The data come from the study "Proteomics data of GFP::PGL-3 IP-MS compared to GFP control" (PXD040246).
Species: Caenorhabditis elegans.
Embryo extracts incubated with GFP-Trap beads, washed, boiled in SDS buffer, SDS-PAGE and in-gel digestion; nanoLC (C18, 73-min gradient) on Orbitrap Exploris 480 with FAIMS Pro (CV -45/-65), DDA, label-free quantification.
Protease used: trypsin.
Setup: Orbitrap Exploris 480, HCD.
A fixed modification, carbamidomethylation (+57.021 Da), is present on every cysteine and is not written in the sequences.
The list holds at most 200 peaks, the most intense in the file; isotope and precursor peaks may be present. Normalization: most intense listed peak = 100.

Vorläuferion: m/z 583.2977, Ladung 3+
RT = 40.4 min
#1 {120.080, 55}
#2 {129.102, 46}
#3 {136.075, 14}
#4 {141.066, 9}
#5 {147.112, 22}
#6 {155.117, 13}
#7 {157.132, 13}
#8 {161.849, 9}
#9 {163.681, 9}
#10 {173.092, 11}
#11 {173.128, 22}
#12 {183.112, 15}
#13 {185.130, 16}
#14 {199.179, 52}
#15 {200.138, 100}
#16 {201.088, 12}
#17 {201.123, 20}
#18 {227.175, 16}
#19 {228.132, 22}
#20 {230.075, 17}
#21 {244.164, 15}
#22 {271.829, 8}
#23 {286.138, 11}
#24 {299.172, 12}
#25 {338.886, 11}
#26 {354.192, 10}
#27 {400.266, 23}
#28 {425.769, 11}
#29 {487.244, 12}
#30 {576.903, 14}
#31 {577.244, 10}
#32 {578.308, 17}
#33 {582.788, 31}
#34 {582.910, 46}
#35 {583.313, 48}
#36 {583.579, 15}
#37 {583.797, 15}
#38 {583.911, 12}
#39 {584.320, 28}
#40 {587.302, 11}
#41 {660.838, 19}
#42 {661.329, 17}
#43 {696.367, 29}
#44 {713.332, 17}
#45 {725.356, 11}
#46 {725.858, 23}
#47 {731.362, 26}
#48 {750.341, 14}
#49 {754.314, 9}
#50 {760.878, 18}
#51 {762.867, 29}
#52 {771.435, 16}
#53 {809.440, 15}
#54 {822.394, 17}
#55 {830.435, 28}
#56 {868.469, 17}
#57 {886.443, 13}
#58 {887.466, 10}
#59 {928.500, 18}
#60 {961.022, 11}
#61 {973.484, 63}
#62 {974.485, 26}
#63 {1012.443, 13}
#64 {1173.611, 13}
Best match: NLAEFSISDEELPRK
Confidence in the match: 99%
Modified residues: none | Chemical formula: C76H122N20O27 | Error: -4.3 ppm | Protein: Xylosyltransferase sqv-6 (sqv-6, Q965Q8) | Residues: 405-419 | Organism: Caenorhabditis elegans | Precursor neutral mass: 1746.871 Da
Assigned peaks: 147.112 (y1), 400.266 (y3), 771.435 (y6), 886.443 (y7), 973.484 (y8), 487.244 (y8++), 1173.611 (y10), 587.302 (y10++), 660.838 (y11++), 725.356 (y12++), 760.878 (y13++), 228.132 (b2), 299.172 (b3), 129.102 (y1-H2O), 578.308 (y10-H2O++), 200.138 (a2), 120.080 (imm(F)), 974.485 (y8 M+1)